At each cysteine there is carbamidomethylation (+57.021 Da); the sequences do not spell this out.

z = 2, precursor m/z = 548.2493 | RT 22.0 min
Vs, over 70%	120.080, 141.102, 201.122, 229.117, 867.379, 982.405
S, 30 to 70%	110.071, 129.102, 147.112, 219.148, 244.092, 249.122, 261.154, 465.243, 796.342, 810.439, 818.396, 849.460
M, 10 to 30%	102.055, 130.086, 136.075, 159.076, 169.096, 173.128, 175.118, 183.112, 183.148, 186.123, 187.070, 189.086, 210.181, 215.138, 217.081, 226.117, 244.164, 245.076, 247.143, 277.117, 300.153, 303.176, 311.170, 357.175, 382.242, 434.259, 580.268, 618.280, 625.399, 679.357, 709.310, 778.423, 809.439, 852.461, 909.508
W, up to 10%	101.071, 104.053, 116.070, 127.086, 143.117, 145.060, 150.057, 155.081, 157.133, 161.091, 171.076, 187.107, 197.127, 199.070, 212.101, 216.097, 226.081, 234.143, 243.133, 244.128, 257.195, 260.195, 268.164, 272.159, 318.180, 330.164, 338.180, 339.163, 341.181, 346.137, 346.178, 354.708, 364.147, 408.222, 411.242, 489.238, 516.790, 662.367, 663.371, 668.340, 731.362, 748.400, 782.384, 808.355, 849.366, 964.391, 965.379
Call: IDASEDGFNK
How sure: firm
Formula: C46H70N12O19; Intensity explained: 43%; Bonds covered: 9 of 9; From protein: Spectrin alpha chain, non-erythrocytic 1-like (LOC116308157, A0A6P8J9G7); Measured neutral mass: 1094.484 Da; Termini: one end was not made by the enzyme; Order not fixed by the main ion series: none
What each peak is:
  102.055 imm E
  120.080 imm F
  129.102 y1-18
  130.086 y1-17
  147.112 y1
  201.122 a2
  229.117 b2
  244.128 y2-17
  261.154 y2
  272.159 a3
  300.153 b3
  408.222 y3
  465.243 y4
  580.268 y5
  709.310 y6
  796.342 y7
  849.366 y8-18
  867.379 y8
  964.391 y9-18
  965.379 y9-17
  982.405 y9

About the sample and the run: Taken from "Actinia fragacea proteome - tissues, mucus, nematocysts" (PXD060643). The analysed material came from Actinia fragacea. Recorded for this sample: extract: SDT buffer protein extract, trypsin digest. Cleavage enzyme: trypsin. For these measurements the instrument was Q Exactive HF and fragmentation was done by HCD.